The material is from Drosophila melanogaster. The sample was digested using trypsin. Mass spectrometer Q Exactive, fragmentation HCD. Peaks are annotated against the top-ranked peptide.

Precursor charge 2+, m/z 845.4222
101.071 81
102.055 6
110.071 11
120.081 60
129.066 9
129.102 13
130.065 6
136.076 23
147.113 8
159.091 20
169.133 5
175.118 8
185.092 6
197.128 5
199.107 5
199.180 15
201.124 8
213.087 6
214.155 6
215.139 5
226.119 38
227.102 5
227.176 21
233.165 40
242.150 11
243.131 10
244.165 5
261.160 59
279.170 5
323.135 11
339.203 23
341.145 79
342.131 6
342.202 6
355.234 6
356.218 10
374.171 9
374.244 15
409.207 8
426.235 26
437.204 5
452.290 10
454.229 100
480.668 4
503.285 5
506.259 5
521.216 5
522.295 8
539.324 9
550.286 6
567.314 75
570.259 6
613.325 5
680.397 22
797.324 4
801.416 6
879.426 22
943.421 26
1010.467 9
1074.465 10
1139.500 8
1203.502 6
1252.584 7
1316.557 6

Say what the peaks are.
147.113 [y1], 570.259 [y4], 943.421 [y7], 1074.465 [y8], 1203.502 [y9], 261.160 [b2], 374.244 [b3], 129.102 [y1-H2O], 506.259 [y4-CH4SO], 879.426 [y7-CH4SO], 1010.467 [y8-CH4SO], 1139.500 [y9-CH4SO], 1252.584 [y10-CH4SO], 233.165 [a2], 356.218 [int(ILE)], 374.171 [int(LEM)], 503.285 [int(FILE)], 102.055 [imm. E], 120.081 [imm. F]

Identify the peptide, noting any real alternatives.
LFILEMPFEM[+15.9949]FEK
Estimated confidence: probable, 90%

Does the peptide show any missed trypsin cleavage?
No.

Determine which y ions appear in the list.
y1, y4, y7, y8 and y9.